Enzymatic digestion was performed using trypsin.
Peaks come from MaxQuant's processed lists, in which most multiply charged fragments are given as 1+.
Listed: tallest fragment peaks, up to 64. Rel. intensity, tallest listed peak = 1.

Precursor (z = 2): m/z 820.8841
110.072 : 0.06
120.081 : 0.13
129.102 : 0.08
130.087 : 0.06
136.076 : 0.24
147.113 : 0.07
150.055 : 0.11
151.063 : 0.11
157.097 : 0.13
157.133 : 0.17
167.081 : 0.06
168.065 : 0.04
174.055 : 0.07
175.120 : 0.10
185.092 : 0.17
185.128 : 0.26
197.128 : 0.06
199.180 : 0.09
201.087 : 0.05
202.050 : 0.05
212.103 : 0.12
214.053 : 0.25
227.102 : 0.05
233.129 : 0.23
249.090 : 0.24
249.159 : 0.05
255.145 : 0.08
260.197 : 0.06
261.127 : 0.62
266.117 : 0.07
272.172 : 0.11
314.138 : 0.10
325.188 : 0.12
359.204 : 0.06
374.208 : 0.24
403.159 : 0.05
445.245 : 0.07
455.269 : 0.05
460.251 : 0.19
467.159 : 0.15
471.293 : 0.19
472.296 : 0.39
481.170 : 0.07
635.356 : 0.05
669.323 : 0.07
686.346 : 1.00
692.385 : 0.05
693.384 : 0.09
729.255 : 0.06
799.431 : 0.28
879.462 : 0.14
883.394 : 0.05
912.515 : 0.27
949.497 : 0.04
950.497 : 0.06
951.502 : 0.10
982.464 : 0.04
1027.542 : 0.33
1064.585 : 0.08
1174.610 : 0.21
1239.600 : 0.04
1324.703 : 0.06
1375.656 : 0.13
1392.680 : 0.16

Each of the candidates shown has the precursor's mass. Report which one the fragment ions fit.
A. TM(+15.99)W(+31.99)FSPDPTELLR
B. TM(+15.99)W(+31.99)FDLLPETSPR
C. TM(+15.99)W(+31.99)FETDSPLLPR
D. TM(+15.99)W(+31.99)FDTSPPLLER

TM(+15.99)W(+31.99)FDLLPETSPR (B).

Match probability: 90%
Peak assignments:
imm(F)	120.081
y1+	175.120
b2-CH4SO+	185.092
b2+	249.090
y2-NH3+	255.145
y2+	272.172
y3+	359.204
b3-CH4SO+	403.159
y4+	460.251
b3+	467.159
int(W(+31.99)FD)	481.170
y6-NH3+	669.323
y6+	686.346
b5+	729.255
y7+	799.431
y8+	912.515
y9+	1027.542
y10+	1174.610
y11-NH3+	1375.656
y11+	1392.680